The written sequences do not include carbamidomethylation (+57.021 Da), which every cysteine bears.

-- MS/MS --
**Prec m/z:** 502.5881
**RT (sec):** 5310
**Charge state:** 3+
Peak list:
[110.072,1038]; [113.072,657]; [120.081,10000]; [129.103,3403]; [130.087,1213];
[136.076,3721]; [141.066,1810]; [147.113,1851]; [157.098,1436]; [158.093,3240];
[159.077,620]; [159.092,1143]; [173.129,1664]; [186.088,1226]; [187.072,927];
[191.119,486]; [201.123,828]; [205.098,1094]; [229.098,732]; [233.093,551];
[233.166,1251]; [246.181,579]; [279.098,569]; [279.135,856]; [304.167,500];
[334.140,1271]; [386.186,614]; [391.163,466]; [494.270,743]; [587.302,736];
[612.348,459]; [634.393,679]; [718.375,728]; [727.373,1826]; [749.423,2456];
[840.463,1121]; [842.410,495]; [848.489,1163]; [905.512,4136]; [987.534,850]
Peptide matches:
1. NAFGEFIDNHTIK (very high, 99%)
Formula: C68H100N18O21
Share of listed intensity explained: 53%
Bond coverage: 7 of 12
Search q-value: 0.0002
Measured neutral mass: 1504.742 Da
Residues the ladder does not order: N1-A2, G4-E5, N9-I12
Peak identities: 147.11 y1, 612.35 y5, 727.37 y6, 840.46 y7, 987.53 y8, 494.27 y8^2+, 587.30 y10^2+, 186.09 b2, 129.10 y1-H2O, 130.09 y1-NH3, 158.09 a2, 159.08 internal GE-CO, 187.07 internal GE, 205.10 internal FG, 334.14 internal FGE, 110.07 Imm-H, 120.08 Imm-F

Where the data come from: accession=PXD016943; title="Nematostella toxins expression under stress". Species sampled: Nematostella vectensis. The sample: material: whole polyps (3 females pooled); strain: North Carolina population; treatment: control (20 °C, normal conditions). Proteolysis: trypsin. Fragment spectra were generated by HCD and measured on Q Exactive.